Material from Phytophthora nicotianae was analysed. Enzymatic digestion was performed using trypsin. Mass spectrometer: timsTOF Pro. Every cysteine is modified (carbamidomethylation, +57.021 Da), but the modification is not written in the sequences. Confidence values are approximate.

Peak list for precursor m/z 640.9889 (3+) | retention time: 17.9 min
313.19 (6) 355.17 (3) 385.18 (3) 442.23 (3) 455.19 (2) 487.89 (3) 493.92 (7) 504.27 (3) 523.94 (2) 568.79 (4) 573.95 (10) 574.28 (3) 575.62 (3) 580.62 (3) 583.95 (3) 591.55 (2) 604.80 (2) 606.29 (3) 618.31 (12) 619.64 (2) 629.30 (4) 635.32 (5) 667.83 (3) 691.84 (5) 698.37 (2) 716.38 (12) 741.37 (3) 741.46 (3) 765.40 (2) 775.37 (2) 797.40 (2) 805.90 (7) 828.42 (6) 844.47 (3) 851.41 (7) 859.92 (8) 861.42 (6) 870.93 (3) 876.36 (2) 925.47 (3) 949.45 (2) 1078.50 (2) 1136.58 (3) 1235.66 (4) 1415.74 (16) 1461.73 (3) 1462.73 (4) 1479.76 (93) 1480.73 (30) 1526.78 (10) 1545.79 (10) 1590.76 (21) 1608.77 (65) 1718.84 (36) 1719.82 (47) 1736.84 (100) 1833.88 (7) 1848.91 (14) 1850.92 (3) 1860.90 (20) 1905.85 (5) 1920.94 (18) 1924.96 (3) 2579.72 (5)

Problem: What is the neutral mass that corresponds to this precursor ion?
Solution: It is 1919.945 Da, since (m/z − 1.00728) × 3 gives that value.

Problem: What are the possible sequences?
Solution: ALQEPM[+15.9949]VEYKPSFHTK
Est. probability: 99%
Next best: none

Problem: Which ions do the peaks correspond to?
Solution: 313.19 b3+, 442.23 b4+, 504.27 y8++, 568.79 y9++, 635.32 parent-NH3+++, 691.84 y11++, 698.37 y6-H2O+, 716.38 y6+, 844.47 y7+, 859.92 y14-H2O++, 925.47 y15++, 1136.58 y9+, 1235.66 y10+, 1415.74 y12-CH4SO+, 1461.73 y12-H2O+, 1462.73 y12-H2O+ 13C, 1590.76 y13-H2O+, 1608.77 y13+, 1718.84 y14-H2O+, 1719.82 y14-NH3+, 1736.84 y14+, 1920.94 parent+

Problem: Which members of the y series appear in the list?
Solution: y6, y7, y8, y9, y10, y11, y13, y14 and y15.